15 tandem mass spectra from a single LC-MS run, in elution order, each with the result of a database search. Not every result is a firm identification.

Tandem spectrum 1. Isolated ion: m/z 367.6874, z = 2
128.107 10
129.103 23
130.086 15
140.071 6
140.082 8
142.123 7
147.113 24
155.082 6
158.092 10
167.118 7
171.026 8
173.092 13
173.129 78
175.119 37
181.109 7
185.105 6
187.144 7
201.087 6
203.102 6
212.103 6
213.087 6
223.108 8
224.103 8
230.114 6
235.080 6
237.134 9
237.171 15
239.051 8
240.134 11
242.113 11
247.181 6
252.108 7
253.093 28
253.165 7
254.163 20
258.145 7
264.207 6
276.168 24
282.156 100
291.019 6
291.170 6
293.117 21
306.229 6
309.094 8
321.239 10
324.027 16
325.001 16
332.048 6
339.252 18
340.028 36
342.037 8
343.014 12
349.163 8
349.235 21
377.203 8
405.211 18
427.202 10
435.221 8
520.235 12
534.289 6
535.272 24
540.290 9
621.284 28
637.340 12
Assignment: AEVSGSGK - 90%
Modifications: none
Error: -0.5 ppm
Assigned peaks:
- 129.103: y1-H2O
- 130.086: y1-NH3
- 147.113: y1
- 173.092: a2
- 201.087: b2
- 291.170: y3
- 435.221: y5
- 534.289: y6

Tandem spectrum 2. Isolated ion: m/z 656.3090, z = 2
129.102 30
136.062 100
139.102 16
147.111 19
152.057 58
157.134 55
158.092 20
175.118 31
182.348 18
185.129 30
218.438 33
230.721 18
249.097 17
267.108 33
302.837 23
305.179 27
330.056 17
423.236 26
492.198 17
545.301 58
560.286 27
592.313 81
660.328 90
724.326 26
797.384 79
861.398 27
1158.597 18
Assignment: ALEHHDSIM[Oxidation]SR - 90%
Modifications: oxidation on M9
Error: -0.2 ppm
Assigned peaks:
- 157.134: a2
- 158.092: y1-NH3
- 175.118: y1
- 185.129: b2
- 545.301: y5-CH4SO
- 660.328: y6-CH4SO
- 724.326: y6
- 861.398: y7

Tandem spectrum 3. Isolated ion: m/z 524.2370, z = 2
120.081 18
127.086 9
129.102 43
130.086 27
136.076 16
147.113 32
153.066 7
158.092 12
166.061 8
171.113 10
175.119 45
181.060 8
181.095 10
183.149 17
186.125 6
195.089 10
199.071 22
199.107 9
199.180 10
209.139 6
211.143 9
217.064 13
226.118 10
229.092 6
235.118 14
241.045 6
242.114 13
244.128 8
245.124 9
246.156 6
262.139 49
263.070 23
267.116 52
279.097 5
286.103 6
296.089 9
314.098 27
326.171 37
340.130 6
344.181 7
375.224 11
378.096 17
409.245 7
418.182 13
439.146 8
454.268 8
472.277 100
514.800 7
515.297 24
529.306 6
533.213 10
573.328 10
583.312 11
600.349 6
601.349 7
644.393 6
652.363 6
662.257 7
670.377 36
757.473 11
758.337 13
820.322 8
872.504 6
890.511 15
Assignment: M[Oxidation]DDPTPLDK - 99%
Modifications: oxidation on M1
Error: +0.4 ppm
Assigned peaks:
- 129.102: y1-H2O
- 130.086: y1-NH3
- 147.113: y1
- 199.071: b2-CH4SO
- 244.128: y2-H2O
- 262.139: y2
- 263.070: b2
- 314.098: b3-CH4SO
- 326.171: internal PLD
- 375.224: y3
- 378.096: b3
- 409.245: internal PTPL
- 454.268: y4-H2O
- 472.277: y4
- 573.328: y5
- 652.363: y6-H2O
- 670.377: y6

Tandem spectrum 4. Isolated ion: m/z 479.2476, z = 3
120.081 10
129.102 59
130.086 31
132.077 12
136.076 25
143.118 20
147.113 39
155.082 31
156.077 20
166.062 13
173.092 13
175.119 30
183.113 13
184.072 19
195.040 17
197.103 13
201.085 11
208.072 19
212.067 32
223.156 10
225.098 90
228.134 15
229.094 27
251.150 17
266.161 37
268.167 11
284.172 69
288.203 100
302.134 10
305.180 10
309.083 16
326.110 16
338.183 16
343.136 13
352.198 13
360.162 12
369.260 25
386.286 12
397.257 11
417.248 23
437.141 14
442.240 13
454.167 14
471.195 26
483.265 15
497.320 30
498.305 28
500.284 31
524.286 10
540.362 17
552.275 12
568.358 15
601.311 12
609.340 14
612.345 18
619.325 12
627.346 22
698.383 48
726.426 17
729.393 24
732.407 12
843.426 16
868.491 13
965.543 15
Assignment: NNNQPGIAETIHK - 99%
Modifications: none
Error: -0.4 ppm
Assigned peaks:
- 129.102: y1-H2O
- 130.086: y1-NH3
- 147.113: y1
- 212.067: b2-NH3
- 229.094: b2
- 266.161: y2-H2O
- 268.167: internal PGI
- 284.172: y2
- 302.134: internal AET
- 326.110: b3-NH3
- 343.136: b3
- 352.198: internal TIH
- 397.257: y3
- 454.167: b4-NH3
- 471.195: b4
- 498.305: y4
- 609.340: y5-H2O
- 627.346: y5
- 698.383: y6
- 868.491: y8
- 965.543: y9

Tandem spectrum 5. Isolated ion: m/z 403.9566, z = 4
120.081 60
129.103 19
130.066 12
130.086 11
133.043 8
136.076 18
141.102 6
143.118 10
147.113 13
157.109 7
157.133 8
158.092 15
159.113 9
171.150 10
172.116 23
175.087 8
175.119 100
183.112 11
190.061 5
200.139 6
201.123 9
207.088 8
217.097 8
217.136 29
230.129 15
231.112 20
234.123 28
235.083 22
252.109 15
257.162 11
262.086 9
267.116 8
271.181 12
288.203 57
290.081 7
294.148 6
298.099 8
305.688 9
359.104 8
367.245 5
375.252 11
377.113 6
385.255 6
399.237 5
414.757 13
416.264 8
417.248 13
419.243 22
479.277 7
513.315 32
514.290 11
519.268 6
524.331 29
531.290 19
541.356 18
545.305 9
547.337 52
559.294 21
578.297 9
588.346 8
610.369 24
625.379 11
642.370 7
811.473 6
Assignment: MLNHC[Carbamidomethyl]ESVTPLRR - 90%
Modifications: carbamidomethylation on C5
Error: -0.0 ppm
Assigned peaks:
- 133.043: imm(C(cam))
- 157.109: y1-H2O
- 158.092: y1-NH3
- 175.119: y1
- 217.136: a2
- 271.181: y4^2
- 359.104: internal C[Carbamidomethyl]ES-H2O
- 367.245: internal PLR
- 377.113: internal C[Carbamidomethyl]ES
- 414.757: y7^2
- 479.277: y8^2
- 524.331: y4-NH3
- 541.356: y4
- 559.294: y9^2
- 625.379: y5-NH3
- 811.473: y7-NH3

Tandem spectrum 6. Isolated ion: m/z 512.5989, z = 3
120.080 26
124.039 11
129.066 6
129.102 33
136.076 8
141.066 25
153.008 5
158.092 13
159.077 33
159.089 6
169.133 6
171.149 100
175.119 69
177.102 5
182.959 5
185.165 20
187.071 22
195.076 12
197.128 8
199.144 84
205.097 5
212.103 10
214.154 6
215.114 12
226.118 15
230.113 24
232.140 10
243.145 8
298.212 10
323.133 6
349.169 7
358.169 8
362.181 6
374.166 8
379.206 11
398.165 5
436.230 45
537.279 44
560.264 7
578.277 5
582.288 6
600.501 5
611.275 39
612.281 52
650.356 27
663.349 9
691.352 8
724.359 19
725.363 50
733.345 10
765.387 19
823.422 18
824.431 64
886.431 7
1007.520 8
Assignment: GETQINKDLTGFGR - 99%
Modifications: none
Error: +0.6 ppm
Assigned peaks:
- 120.080: imm(F)
- 158.092: y1-NH3
- 159.077: a2
- 175.119: y1
- 187.071: b2
- 215.114: y2-NH3
- 232.140: y2
- 358.169: internal NKD
- 362.181: y3-NH3
- 379.206: y3
- 398.165: b4-H2O
- 436.230: y4
- 537.279: y5
- 650.356: y6
- 765.387: y7
- 886.431: b8
- 1007.520: y9

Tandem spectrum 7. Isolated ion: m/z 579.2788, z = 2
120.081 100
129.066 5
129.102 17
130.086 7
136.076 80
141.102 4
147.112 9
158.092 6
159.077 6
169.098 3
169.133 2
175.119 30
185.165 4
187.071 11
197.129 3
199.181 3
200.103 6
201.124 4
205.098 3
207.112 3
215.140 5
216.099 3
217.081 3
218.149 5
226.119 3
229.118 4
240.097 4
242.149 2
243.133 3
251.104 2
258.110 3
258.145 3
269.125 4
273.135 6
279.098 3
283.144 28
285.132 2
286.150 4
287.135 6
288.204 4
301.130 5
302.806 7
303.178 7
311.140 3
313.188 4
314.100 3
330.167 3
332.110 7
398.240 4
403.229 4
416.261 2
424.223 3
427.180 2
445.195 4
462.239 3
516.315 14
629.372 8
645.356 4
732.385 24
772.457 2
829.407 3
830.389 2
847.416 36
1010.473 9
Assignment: FYDSELVER - 99%
Modifications: none
Error: +2.6 ppm
Assigned peaks:
- 120.081: imm(F)
- 136.076: imm(Y)
- 158.092: y1-NH3
- 175.119: y1
- 201.124: internal VE-CO
- 215.140: internal EL-CO
- 217.081: internal SE
- 229.118: internal VE
- 243.133: internal EL
- 251.104: internal YD-CO
- 279.098: internal YD
- 283.144: a2
- 286.150: y2-H2O
- 287.135: y2-NH3
- 311.140: b2
- 314.100: internal DSE-H2O
- 330.167: internal SEL
- 332.110: internal DSE
- 403.229: y3
- 445.195: internal DSEL
- 516.315: y4
- 645.356: y5
- 732.385: y6
- 829.407: y7-H2O
- 830.389: y7-NH3
- 847.416: y7
- 1010.473: y8

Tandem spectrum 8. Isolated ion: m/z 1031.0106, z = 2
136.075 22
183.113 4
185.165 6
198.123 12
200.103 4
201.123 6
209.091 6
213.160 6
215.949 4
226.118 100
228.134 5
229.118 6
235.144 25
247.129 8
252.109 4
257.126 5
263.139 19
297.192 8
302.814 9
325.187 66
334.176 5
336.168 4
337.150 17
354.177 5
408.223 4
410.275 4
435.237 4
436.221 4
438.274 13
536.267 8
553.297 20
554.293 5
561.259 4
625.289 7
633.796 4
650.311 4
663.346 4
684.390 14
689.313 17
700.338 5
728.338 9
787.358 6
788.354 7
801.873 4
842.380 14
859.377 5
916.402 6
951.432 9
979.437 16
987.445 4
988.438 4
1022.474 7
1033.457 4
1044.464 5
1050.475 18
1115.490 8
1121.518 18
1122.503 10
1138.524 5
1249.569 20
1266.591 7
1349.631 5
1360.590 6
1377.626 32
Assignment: VYAGAEHNHAAQQPQVLDI - 99%
Modifications: none
Error: -0.4 ppm
Assigned peaks:
- 136.075: imm(Y)
- 200.103: internal AGA
- 229.118: y2-H2O
- 235.144: a2
- 247.129: y2
- 263.139: b2
- 325.187: internal PQV
- 334.176: b3
- 354.177: internal QQP
- 438.274: internal PQVL
- 553.297: internal PQVLD
- 561.259: b11^2
- 625.289: b12^2
- 684.390: y6
- 689.313: b13^2
- 700.338: a7
- 728.338: b7
- 801.873: b15^2
- 842.380: b8
- 979.437: b9
- 1022.474: a10
- 1033.457: b10-NH3
- 1050.475: b10
- 1121.518: b11
- 1249.569: b12
- 1349.631: a13
- 1360.590: b13-NH3
- 1377.626: b13

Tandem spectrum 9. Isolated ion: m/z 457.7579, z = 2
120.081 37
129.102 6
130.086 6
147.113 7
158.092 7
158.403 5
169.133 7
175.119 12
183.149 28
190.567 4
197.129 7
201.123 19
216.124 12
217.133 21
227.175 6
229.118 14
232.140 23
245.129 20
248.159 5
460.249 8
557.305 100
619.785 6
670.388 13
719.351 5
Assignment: FPIPVEGR - 99%
Modifications: none
Error: -1.0 ppm
Assigned peaks:
- 120.081: imm(F)
- 158.092: y1-NH3
- 169.133: internal PV-CO
- 175.119: y1
- 197.129: internal PV
- 201.123: internal VE-CO
- 217.133: a2
- 229.118: internal VE
- 232.140: y2
- 245.129: b2
- 460.249: y4
- 557.305: y5
- 670.388: y6

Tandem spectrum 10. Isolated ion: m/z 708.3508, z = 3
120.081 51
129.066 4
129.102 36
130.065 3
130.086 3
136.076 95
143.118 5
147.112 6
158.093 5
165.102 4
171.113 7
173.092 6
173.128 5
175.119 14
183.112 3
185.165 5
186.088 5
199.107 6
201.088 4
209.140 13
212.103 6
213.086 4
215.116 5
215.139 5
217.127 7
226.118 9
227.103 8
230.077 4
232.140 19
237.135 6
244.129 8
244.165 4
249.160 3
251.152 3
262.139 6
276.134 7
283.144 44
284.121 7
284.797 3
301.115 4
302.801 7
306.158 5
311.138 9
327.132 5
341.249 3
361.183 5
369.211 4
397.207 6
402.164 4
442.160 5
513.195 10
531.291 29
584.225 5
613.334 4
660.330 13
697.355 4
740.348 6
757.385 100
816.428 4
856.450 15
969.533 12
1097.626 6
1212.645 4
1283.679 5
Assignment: YFQTDNAADKLVPEGIEGR - 99%
Modifications: none
Error: -1.2 ppm
Assigned peaks:
- 120.081: imm(F)
- 136.076: imm(Y)
- 143.118: internal GI-CO
- 158.093: y1-NH3
- 171.113: internal GI
- 175.119: y1
- 186.088: internal NA
- 199.107: internal PE-CO
- 215.116: y2-NH3
- 227.103: internal PE
- 230.077: internal DN
- 232.140: y2
- 244.129: internal DK
- 276.134: internal FQ
- 283.144: a2
- 284.121: internal PEG
- 301.115: internal DNA
- 311.138: b2
- 361.183: y3
- 397.207: internal PEGI
- 402.164: internal TDNA
- 531.291: y5
- 660.330: y6
- 740.348: y7-NH3
- 757.385: y7
- 856.450: y8
- 969.533: y9
- 1097.626: y10
- 1212.645: y11
- 1283.679: y12

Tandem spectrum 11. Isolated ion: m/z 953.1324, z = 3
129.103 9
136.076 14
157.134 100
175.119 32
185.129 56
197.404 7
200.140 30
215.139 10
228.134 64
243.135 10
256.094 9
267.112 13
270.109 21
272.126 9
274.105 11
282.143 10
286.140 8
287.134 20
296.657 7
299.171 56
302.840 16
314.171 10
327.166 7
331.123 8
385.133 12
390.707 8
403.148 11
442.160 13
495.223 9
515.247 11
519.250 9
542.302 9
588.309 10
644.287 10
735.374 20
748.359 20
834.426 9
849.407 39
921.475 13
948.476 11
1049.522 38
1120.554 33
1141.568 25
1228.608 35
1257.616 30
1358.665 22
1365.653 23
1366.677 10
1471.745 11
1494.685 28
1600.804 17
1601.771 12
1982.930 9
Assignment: ALEGTDGVESAQVELTHATVTGTANTER - 90%
Modifications: none
Error: +0.6 ppm
Assigned peaks:
- 157.134: a2
- 175.119: y1
- 185.129: b2
- 200.140: internal QV-CO
- 215.139: internal LT
- 228.134: internal QV
- 243.135: internal LE
- 256.094: internal GTD-H2O
- 272.126: internal DGV
- 274.105: internal GTD
- 286.140: internal GVE
- 287.134: y2-NH3
- 299.171: internal AQV
- 314.171: b3
- 331.123: internal GTDG
- 403.148: internal EGTD
- 519.250: y4
- 644.287: b7
- 748.359: y7
- 849.407: y8
- 948.476: y9
- 1049.522: y10
- 1120.554: y11
- 1358.665: y13
- 1471.745: y14
- 1600.804: y15

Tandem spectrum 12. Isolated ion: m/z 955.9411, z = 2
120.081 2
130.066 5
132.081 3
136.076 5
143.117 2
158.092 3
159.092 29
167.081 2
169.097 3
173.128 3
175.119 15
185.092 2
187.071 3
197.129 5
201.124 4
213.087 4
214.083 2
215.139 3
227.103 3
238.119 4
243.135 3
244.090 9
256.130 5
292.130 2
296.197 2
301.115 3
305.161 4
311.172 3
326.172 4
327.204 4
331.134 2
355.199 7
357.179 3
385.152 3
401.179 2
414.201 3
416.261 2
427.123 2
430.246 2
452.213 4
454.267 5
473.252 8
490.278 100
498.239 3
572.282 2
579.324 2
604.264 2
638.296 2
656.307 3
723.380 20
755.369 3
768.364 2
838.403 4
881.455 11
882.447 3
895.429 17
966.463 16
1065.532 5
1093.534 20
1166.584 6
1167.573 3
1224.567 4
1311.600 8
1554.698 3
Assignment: GGELGWSMPDIYDPAFR - 99%
Modifications: none
Error: +0.4 ppm
Assigned peaks:
- 120.081: imm(F)
- 136.076: imm(Y)
- 158.092: y1-NH3
- 159.092: imm(W)
- 169.097: internal PA
- 175.119: y1
- 185.092: internal PD-CO
- 187.071: internal GE
- 213.087: internal PD
- 215.139: internal EL-CO
- 243.135: internal EL
- 244.090: b3
- 305.161: y2-NH3
- 326.172: internal PDI
- 357.179: b4
- 414.201: b5
- 473.252: y4-NH3
- 490.278: y4
- 604.264: internal PDIYD
- 656.307: y11^2
- 768.364: y6
- 881.455: y7
- 1093.534: y9
- 1224.567: y10
- 1311.600: y11
- 1554.698: y13

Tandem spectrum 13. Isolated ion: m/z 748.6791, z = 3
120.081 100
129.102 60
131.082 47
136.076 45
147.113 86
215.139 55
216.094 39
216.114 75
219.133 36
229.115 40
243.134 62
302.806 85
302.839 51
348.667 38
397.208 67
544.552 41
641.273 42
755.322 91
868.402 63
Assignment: ASETELEEMATALLNDEYSK - 90%
Modifications: none
Error: +0.2 ppm
Assigned peaks:
- 129.102: y1-H2O
- 131.082: a2
- 136.076: imm(Y)
- 147.113: y1
- 397.208: y3
- 641.273: y5
- 755.322: y6
- 868.402: y7

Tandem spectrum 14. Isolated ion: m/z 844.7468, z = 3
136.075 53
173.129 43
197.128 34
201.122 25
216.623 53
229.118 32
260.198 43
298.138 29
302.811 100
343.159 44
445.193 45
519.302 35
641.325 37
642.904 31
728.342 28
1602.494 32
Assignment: SDIEIVGINDLLDAEYMAYM[Oxidation]LK - 45%; alternatively SDIEIVGINDLLDAEYM[Oxidation]AYMLK - 10%
Assigned peaks under the best match:
- 136.075: imm(Y)
- 260.198: y2
- 298.138: b3-H2O
- 343.159: internal IND
- 445.193: b4
- 641.325: y5

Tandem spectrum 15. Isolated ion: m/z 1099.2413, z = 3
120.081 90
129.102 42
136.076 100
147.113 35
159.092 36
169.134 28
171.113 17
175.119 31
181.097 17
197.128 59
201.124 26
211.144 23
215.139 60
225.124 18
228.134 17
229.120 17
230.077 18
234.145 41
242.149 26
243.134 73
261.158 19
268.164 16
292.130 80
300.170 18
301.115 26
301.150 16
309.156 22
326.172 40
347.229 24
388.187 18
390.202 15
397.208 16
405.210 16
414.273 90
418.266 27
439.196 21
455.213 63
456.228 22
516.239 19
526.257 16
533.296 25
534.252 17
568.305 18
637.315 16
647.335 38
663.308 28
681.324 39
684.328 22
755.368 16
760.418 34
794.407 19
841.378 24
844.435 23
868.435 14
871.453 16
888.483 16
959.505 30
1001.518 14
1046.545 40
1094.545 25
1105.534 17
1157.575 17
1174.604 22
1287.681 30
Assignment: EIYQFITQAPVEEISFILQSAQLNDALSK - 99%
Modifications: none
Error: -0.1 ppm
Assigned peaks:
- 120.081: imm(F)
- 129.102: y1-H2O
- 136.076: imm(Y)
- 147.113: y1
- 169.134: internal PV-CO
- 197.128: internal PV
- 201.124: y4-NH3^2
- 215.139: a2
- 225.124: b2-H2O
- 228.134: internal LN
- 229.120: internal VE
- 230.077: internal ND
- 234.145: y2
- 242.149: internal LQ
- 243.134: b2
- 261.158: internal FI
- 268.164: internal APV
- 292.130: internal YQ
- 301.115: internal NDA
- 301.150: internal TQA
- 326.172: internal PVE
- 347.229: y3
- 388.187: b3-H2O
- 397.208: internal APVE
- 405.210: internal IYQ
- 418.266: y4
- 439.196: internal YQF
- 455.213: internal PVEE
- 516.239: b4-H2O
- 533.296: y5
- 534.252: b4
- 647.335: y6
- 663.308: b5-H2O
- 681.324: b5
- 760.418: y7
- 794.407: b6
- 871.453: y8-NH3
- 888.483: y8
- 959.505: y9
- 1046.545: y10
- 1094.545: b9
- 1157.575: y11-NH3
- 1174.604: y11
- 1287.681: y12

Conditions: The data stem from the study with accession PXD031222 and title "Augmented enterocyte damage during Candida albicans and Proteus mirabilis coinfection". Species listed for the study: Candida albicans and Proteus mirabilis HI4320. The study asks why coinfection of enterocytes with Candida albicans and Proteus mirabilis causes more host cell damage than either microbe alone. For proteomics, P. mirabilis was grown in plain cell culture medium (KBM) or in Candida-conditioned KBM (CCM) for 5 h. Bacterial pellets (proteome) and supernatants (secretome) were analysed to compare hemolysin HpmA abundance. The sample: strain: HI4320; medium: KBM cell culture medium; treatment: none (unconditioned medium); time: 5 h. The proteins were cleaved with trypsin. Mass spectrometer: Q Exactive HF.